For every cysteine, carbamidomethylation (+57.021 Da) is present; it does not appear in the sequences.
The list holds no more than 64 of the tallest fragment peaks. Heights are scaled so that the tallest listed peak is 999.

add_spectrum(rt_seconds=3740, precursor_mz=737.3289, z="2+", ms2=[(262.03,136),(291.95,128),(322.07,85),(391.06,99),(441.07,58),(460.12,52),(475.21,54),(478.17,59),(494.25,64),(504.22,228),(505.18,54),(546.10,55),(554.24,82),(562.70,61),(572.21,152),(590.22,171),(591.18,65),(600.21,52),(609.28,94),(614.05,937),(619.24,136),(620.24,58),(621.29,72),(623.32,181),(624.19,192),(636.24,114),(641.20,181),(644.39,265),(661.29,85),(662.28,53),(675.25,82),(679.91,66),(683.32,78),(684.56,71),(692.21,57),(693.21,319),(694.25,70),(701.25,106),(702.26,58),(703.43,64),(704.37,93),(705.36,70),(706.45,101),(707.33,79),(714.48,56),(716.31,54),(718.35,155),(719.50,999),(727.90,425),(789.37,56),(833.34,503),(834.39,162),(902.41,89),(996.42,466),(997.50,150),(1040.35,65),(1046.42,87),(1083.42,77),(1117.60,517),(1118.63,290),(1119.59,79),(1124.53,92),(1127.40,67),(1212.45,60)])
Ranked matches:
#1 GEYQYVDDIESR 99%
Elemental formula: C63H92N16O25
Precursor error: +0.9 ppm
Matched intensity: 39%
Bonds covered: 8 of 11
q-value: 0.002
Protein match: Selenocysteine lyase/cysteine desulfurase (HNR31_002606, A0A7V9Z850)
Protein positions: 301-312
Stretches of unproven order: G1-E2, V6-D7, S11-R12
Annotation:
262.03  y2+
322.07  a3+
391.06  y3+
460.12  b4-H2O+
478.17  b4+
504.22  y4+
505.18  y4+ isotope
562.70  y9++
619.24  y5+
620.24  y5+ isotope
623.32  b5-H2O+
624.19  b5-NH3+
641.20  b5+
644.39  y10++
716.31  y6-H2O+
727.90  parent-H2O++
833.34  y7+
834.39  y7+ isotope
996.42  y8+
997.50  y8+ isotope
1083.42  b9+
1124.53  y9+
1212.45  b10+

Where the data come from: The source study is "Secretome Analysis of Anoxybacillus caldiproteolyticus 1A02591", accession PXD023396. The sample originates from Thermaerobacillus caldiproteolyticus. Conditions of this sample: strain: 1A02591; material: culture supernatant (secretome); medium: casein medium (0.3% casein, 0.2% yeast extract, artificial seawater, pH 7.5); time: 12 h growth at 55°C; extract: TCA/acetone precipitated proteins, trypsin digest; genome: JAEILW000000000. Enzymatic digestion was performed using trypsin. Fragment spectra were generated by CID and measured on LTQ Orbitrap Elite. Low-resolution MS/MS; allow 0.5 m/z on fragment masses.